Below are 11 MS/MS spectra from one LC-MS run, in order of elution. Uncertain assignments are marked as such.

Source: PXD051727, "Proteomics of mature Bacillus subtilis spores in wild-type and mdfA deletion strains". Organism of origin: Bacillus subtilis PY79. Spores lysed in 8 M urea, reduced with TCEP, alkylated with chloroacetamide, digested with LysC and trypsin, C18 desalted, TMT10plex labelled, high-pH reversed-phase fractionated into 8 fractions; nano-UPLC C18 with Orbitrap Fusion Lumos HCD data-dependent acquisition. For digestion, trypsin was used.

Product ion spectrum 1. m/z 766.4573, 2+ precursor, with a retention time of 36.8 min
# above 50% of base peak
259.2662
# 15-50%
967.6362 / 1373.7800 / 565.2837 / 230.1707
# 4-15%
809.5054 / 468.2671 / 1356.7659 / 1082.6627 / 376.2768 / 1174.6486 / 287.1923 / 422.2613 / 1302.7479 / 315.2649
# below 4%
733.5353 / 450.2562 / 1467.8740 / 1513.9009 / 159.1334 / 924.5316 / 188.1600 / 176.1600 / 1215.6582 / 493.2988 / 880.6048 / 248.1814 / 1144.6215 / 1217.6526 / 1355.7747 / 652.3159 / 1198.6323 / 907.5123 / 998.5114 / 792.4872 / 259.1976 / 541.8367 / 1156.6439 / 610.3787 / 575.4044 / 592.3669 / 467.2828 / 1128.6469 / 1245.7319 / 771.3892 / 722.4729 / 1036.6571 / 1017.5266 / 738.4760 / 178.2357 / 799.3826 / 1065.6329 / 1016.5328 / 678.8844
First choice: [+229.1629]-GYN[+0.9840]SFK[+229.1629]K[+229.1629] [0.99]
Modifications: a TMT 6/10/11-plex tag on the N-terminus, deamidation on N3, a TMT 6/10/11-plex tag on K6 and a TMT 6/10/11-plex tag on K7
Theoretical neutral mass: 1530.9015 Da
Explained peaks: y4 (967.64), b3 (565.28), intact tag (230.17), y5 (1082.66), y1 (376.28), b1 (287.19), a2 (422.26), y2 (733.54), b2 (450.26), y3 (880.60), b4 (652.32), a1 (259.20), y5++ (541.84), b6 (1156.64), int SFK[+229.1629] (592.37), a6 (1128.65), y6 (1245.73), a5 (771.39), b5 (799.38), y5-NH3 (1065.63)

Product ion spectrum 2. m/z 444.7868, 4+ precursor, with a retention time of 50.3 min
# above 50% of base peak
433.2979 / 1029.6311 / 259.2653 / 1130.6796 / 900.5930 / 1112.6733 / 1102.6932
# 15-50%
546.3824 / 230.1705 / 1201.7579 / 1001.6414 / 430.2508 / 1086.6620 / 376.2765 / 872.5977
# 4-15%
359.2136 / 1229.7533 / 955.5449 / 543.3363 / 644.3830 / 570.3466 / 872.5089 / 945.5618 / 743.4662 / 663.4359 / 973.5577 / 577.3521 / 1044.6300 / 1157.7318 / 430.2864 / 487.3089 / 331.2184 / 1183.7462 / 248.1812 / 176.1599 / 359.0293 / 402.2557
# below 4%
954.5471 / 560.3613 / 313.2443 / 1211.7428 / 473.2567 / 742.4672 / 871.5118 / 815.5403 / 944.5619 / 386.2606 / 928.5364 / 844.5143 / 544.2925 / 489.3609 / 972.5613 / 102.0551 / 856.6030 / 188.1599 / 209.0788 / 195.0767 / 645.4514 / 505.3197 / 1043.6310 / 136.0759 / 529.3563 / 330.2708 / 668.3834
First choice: [+229.1629]-EAIK[+229.1629]ETVIGK[+229.1629] isolated at M+1 [0.99]
Modifications: a TMT 6/10/11-plex tag on the N-terminus, a TMT 6/10/11-plex tag on K4 and a TMT 6/10/11-plex tag on K10
Theoretical neutral mass: 1774.1173 Da
Explained peaks: y2 (433.30), b5 (1029.63), b6 (1130.68), b4 (900.59), b6-H2O (1112.67), a6 (1102.69), y3 (546.38), intact tag (230.17), a7 (1201.76), a5 (1001.64), b2 (430.25), y1 (376.28), a4 (872.60), b1 (359.21), b7 (1229.75), b3 (543.34), int K[+229.1629]E (487.31), a1 (331.22), a2 (402.26), b7-H2O (1211.74), imm(E) (102.06), y4 (645.45), y3-NH3 (529.36)

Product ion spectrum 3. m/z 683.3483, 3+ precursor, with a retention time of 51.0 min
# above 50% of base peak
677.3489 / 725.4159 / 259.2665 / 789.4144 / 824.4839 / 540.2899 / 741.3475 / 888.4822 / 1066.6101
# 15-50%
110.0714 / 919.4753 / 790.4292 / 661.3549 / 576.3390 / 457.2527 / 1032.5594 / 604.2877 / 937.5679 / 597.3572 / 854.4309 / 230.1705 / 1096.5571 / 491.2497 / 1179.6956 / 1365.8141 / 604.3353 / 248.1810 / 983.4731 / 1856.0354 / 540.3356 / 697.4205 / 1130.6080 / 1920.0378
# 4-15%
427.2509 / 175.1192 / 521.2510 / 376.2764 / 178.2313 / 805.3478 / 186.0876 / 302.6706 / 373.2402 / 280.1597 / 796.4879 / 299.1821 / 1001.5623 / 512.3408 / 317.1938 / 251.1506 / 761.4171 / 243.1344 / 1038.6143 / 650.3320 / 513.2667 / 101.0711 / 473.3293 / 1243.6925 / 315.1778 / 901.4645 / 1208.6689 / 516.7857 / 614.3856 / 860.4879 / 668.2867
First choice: [+229.1629]-M[+15.9949]NIGQVLELHM[+31.9898]GMAAR [0.50] or [+229.1629]-M[+15.9949]NIGQVLELHMGM[+31.9898]AAR [0.40]
The fragments leave the site open.
Explained peaks, taking the likeliest candidate: precursor-H2O+++ (677.35), b5-CH4SO (725.42), b5 (789.41), b6-CH4SO (824.48), b6 (888.48), b8-CH4SO (1066.61), imm(H) (110.07), b4 (661.35), a3 (576.34), b7-CH4SO (937.57), b4-CH4SO (597.36), intact tag (230.17), b2 (491.25), b9-CH4SO (1179.70), b3 (604.34), b3-CH4SO (540.34), b8 (1130.61), b2-CH4SO (427.25), y1 (175.12), y7 (805.35), y3-H2O (299.18), b7 (1001.56), y3 (317.19), a5 (761.42), imm(Q) (101.07), b9 (1243.69), a6 (860.49), y6 (668.29)

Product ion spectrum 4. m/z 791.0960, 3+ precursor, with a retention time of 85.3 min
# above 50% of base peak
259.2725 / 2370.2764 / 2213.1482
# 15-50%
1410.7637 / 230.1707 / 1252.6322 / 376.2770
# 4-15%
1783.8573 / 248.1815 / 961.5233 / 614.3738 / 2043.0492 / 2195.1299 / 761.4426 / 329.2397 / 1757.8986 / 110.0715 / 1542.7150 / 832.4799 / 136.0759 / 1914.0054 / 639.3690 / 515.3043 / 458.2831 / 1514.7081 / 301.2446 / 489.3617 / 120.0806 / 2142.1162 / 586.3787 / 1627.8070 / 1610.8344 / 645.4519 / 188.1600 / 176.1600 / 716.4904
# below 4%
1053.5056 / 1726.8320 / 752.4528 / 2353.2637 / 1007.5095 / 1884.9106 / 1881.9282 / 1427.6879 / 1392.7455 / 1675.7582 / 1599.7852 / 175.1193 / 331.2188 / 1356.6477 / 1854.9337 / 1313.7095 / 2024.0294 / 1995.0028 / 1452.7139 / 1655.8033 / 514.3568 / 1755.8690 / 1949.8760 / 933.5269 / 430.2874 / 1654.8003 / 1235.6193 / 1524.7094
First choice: no peptide assigned

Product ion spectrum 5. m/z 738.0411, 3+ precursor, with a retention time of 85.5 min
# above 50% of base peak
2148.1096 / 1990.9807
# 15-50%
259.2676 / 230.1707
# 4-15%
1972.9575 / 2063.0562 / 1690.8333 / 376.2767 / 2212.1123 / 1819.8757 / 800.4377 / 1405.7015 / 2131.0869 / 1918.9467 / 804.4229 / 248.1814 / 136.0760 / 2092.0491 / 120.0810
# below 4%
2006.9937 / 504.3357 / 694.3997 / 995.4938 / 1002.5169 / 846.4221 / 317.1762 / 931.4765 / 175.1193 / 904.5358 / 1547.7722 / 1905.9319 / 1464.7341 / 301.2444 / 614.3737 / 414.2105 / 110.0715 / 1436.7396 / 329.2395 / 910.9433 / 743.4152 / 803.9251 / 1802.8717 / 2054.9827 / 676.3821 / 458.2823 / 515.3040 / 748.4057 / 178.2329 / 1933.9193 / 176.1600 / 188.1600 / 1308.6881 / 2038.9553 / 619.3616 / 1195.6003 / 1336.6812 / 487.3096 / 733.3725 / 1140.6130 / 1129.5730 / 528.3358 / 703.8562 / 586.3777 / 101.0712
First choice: unknown

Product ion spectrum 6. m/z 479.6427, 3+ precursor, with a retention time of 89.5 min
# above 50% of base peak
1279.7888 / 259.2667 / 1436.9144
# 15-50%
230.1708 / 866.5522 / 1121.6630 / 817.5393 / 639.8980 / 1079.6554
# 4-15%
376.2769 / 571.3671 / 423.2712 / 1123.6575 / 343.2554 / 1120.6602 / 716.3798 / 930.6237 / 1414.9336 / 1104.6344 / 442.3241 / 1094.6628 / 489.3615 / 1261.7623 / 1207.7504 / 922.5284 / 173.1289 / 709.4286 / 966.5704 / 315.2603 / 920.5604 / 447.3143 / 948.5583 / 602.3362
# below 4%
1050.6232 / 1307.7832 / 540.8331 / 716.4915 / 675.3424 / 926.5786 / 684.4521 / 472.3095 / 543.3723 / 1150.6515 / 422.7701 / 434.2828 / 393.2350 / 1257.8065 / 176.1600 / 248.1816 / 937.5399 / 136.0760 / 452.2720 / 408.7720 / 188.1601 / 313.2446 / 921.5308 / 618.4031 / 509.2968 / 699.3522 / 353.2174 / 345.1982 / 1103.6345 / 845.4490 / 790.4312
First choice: [+229.1629]-LVEIIELK[+229.1629] plus a sodium ion in place of a proton (+21.982 Da), site not determined [0.40] or none of these [0.60]
Explained peaks: precursor (1436.91), intact tag (230.17), y5 (866.55), y1 (376.28), b3 (571.37), b1 (343.26), b2 (442.32), y7 (1094.66), y2 (489.36), a1 (315.26), a6 (920.56), b6 (948.56), b4 (684.45), a3 (543.37)

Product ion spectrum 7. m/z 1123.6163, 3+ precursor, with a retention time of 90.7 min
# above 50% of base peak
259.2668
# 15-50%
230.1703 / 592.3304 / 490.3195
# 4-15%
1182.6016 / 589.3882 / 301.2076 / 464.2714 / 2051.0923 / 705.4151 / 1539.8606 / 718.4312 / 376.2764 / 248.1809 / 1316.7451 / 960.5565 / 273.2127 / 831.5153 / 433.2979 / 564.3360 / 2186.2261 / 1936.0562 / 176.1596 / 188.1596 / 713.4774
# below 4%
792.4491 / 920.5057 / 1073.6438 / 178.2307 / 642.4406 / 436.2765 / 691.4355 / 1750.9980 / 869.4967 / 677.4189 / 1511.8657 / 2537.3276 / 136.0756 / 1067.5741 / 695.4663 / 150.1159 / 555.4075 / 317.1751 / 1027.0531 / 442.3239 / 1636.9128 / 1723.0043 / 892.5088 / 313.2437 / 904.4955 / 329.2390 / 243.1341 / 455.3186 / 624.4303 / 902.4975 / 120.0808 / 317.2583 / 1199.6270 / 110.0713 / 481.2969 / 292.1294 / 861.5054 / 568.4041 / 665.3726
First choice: [+229.1629]-AYQISQFDK[+229.1629]PIGEN[+0.9840]GWIEIEVGGK[+229.1629] isolated at M+2 [0.85] or none of these [0.15]
Modifications: a TMT 6/10/11-plex tag on the N-terminus, a TMT 6/10/11-plex tag on K9, deamidation on N14 and a TMT 6/10/11-plex tag on K24
Theoretical neutral mass: 3365.8116 Da
Explained peaks: intact tag (230.17), b3 (592.33), y3 (490.32), b8 (1182.60), y4 (589.39), b1 (301.21), b2 (464.27), b14 (2051.09), b4 (705.42), b9 (1539.86), y5 (718.43), y1 (376.28), y10 (1316.75), y7 (960.56), a1 (273.21), y6 (831.52), y2 (433.30), a3 (564.34), b13 (1936.06), b5 (792.45), b6 (920.51), y8 (1073.64), a2 (436.28), a4 (677.42), a9 (1511.87), imm(Y) (136.08), b7 (1067.57), b10 (1636.91), a6 (892.51), int IE (243.13), int K[+229.1629]P (455.32), b6-H2O (902.50), imm(F) (120.08), int YQ (292.13), int K[+229.1629]PI (568.40)

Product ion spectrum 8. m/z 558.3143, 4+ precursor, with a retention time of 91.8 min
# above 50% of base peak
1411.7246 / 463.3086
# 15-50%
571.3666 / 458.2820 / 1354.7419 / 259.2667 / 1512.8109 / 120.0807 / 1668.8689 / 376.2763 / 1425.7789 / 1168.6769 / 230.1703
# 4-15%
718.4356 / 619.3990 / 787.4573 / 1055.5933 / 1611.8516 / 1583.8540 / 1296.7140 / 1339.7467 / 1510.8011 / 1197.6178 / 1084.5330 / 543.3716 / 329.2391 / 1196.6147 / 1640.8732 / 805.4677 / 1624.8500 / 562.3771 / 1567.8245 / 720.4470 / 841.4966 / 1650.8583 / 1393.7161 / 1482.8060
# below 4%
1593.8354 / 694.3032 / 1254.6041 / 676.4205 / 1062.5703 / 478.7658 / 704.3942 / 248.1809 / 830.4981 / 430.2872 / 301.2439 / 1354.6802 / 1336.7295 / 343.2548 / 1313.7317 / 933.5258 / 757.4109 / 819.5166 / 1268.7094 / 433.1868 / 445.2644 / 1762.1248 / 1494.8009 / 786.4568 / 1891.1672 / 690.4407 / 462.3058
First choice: [+229.1629]-VEIFSAGEIVDVTGVSK[+229.1629] and a sodium ion in place of a proton (+21.982 Da), position not fixed by the fragments [0.90]
Explained peaks: b11 (1411.72), y2 (463.31), b3 (571.37), b2 (458.28), y11 (1354.74), y13 (1512.81), imm(F) (120.08), b14 (1668.87), y1 (376.28), y12 (1425.78), y9 (1168.68), intact tag (230.17), b4 (718.44), y4 (619.40), b5-H2O (787.46), y8 (1055.59), b13 (1611.85), a13 (1583.85), b12 (1510.80), a3 (543.37), b1 (329.24), a14 (1640.87), b5 (805.47), y3 (562.38), y5 (720.45), b14-H2O (1650.86), b11-H2O (1393.72), a12 (1482.81), b13-H2O (1593.84), b8 (1062.57), y7++ (478.77), y12-H2O++ (704.39), a2 (430.29), a1 (301.24), y11-H2O (1336.73), b7 (933.53), y6 (819.52), y13-H2O (1494.80), a4 (690.44)

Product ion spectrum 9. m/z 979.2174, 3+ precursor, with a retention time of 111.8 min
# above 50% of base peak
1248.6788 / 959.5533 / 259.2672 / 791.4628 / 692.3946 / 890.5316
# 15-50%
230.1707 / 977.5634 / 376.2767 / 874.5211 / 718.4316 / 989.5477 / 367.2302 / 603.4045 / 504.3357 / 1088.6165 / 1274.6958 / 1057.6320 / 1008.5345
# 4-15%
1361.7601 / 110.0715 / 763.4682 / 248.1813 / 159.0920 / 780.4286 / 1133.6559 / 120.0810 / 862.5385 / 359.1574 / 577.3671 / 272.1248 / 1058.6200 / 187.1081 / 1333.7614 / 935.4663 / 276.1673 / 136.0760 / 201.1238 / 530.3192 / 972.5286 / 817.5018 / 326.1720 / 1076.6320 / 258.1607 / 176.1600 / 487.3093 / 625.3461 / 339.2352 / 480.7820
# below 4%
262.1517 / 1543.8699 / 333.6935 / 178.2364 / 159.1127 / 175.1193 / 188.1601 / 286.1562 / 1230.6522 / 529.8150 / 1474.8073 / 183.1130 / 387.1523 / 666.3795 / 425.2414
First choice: [+229.1629]-HPLDVVSVGDIVTVWVDGVDVQK[+229.1629] isolated at M+1 [0.99]
Modifications: a TMT 6/10/11-plex tag on the N-terminus and a TMT 6/10/11-plex tag on K23
Theoretical neutral mass: 2933.6268 Da
Explained peaks: b10 (1248.68), b7-H2O (959.55), b5 (791.46), b4 (692.39), b6 (890.53), intact tag (230.17), b7 (977.56), y1 (376.28), y6 (874.52), y4 (718.43), y7 (989.55), b1 (367.23), y3 (603.40), y2 (504.34), y8 (1088.62), y9 (1274.70), b11 (1361.76), imm(H) (110.07), a5 (763.47), imm(W) (159.09), b9 (1133.66), a6 (862.54), int SVGD (359.16), b3 (577.37), int VGD (272.12), b8-H2O (1058.62), int VS (187.11), a11 (1333.76), int VT (201.12), b8-H2O++ isotope (530.32), y7-NH3 (972.53), y5 (817.50), int PLD (326.17), b8 (1076.63), int VW-CO (258.16), y2-NH3 (487.31), a1 (339.24), b13-H2O (1543.87), int VS-CO (159.11), int VW (286.16), b8-H2O++ (529.82), y11 (1474.81), int VT-H2O (183.11), int DGVD (387.15), int PLDV (425.24)

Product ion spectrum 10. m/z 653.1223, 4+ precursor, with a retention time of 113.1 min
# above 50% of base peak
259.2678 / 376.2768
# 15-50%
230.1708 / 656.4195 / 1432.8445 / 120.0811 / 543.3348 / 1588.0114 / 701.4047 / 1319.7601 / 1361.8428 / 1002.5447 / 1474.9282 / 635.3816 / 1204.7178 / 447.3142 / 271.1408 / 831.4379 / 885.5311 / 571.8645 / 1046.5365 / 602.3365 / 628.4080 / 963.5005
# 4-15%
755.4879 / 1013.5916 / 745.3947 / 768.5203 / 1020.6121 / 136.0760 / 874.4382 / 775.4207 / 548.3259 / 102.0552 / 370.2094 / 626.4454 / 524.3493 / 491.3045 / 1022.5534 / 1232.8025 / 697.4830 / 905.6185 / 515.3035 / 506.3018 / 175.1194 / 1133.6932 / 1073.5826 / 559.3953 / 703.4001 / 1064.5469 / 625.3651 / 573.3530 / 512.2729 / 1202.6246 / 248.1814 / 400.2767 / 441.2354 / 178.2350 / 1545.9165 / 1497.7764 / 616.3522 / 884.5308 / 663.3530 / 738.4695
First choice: [+229.1629]-AVDSVFDTILDALK[+229.1629]N[+0.9840]GDK[+229.1629] [0.99]
Modifications: a TMT 6/10/11-plex tag on the N-terminus, a TMT 6/10/11-plex tag on K14, deamidation on N15 and a TMT 6/10/11-plex tag on K18
Theoretical neutral mass: 2608.4568 Da
Explained peaks: y1 (376.28), intact tag (230.17), y9 (1432.84), imm(F) (120.08), b5 (701.40), y8 (1319.76), b8-H2O (1046.54), b4 (602.34), b7 (963.50), y5 (1020.61), y3 (548.33), y2 (491.30), b3 (515.30), y6 (1133.69), b8 (1064.55), b2 (400.28), y10 (1545.92), y4 (663.35)

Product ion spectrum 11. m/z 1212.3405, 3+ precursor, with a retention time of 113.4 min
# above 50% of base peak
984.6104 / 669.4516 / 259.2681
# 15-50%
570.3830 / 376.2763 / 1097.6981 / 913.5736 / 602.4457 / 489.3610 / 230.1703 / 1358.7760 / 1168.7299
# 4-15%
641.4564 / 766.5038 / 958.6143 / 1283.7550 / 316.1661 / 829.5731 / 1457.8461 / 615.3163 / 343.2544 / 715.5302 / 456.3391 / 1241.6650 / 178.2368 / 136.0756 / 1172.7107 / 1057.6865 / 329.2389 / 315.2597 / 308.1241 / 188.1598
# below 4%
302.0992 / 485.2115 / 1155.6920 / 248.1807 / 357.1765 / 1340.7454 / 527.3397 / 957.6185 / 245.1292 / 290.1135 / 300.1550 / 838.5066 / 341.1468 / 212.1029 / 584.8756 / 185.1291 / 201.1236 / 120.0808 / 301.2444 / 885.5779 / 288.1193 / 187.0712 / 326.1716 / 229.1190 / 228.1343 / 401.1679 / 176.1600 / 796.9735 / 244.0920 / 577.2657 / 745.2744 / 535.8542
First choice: [+229.1629]-ILNVPFAIADATSLTEAGYVGEDVENILLK[+229.1629] isolated at M+1 [0.99]
Modifications: a TMT 6/10/11-plex tag on the N-terminus and a TMT 6/10/11-plex tag on K30
Theoretical neutral mass: 3632.9959 Da
Explained peaks: b7 (984.61), b4 (669.45), b3 (570.38), y1 (376.28), b8 (1097.70), b6 (913.57), y3 (602.45), y2 (489.36), intact tag (230.17), y10 (1358.78), b9 (1168.73), a4 (641.46), b5 (766.50), y6 (958.61), b10 (1283.76), int PFA (316.17), y5 (829.57), y11 (1457.85), int PFAIAD (615.32), b1 (343.25), y4 (715.53), b2 (456.34), imm(Y) (136.08), y8 (1172.71), y7 (1057.69), a1 (315.26), int GED (302.10), y8-NH3 (1155.69), int ENI (357.18), int PF (245.13), int IAD (300.16), int AI (185.13), int SL (201.12), imm(F) (120.08), a6 (885.58), int DAT (288.12), int AD (187.07), int VE (229.12), int LN (228.13), int VGED (401.17), int EN (244.09)